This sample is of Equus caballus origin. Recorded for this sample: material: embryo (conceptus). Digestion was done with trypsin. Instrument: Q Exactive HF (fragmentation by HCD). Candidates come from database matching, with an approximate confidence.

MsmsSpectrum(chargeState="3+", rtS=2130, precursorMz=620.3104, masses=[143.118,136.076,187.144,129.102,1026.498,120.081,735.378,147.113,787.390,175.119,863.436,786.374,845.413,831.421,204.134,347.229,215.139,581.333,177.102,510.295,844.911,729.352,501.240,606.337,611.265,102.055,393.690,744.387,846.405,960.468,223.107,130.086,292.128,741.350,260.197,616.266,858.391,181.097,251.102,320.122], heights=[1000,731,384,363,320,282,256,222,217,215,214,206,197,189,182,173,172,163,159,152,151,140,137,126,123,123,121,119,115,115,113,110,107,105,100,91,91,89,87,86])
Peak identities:
ion	m/z
y(1) +K	147.113
y(2) +L	260.197
y(3) +S	347.229
y(4) +Y	510.295
y(5) +A	581.333
y(6) +Y	744.387
y(7) +S	831.421
y(8) +E	960.468
y(13)++	787.390
y(14)++ +D	844.911
b(6)	786.374
b(6)++	393.690
y(1)-H2O	129.102
y(1)-NH3	130.086
a(1)	143.118
internal-SY-CO	223.107
internal-SY	251.102
internal-TRNE	501.240
imm(E)	102.055
imm(Y)	136.076
y(14)++ iso1	845.413
Candidate: [Carbamidomethyl]-IDTRNELESYAYSLK
Confidence: 85%
Monoisotopic mass: 1857.9109 Da
Intensity explained: 60%
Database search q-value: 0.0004
Stretches of unproven order: T3-E6